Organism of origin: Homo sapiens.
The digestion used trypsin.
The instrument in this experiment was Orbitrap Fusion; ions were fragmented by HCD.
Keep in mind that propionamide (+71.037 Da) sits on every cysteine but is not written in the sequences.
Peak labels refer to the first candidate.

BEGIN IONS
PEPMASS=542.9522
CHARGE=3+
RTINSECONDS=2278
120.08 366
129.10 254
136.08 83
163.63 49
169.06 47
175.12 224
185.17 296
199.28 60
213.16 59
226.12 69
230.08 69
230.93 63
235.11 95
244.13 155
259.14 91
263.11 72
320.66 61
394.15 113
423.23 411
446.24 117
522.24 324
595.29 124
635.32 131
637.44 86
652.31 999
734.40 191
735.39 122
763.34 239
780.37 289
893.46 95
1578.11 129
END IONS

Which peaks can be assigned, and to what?
175.12 → y1
423.23 → y3
595.29 → y5
652.31 → y6
780.37 → y7
893.46 → y8
213.16 → b2
734.40 → b6
259.14 → y2-NH3
763.34 → y7-NH3
185.17 → a2
230.08 → internal GGD
235.11 → internal DF-CO
244.13 → internal KD
263.11 → internal DF
394.15 → internal DFM
522.24 → internal KDFM
120.08 → imm(F)

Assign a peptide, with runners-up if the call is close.
VIKDFMIQGGDFTR (prob. 99%)

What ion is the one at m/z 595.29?
You are looking at y5 at m/z 595.29, which corresponds to the last 5 residues (GDFTR), charge 1+.

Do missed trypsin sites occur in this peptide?
1, C-terminal to K3.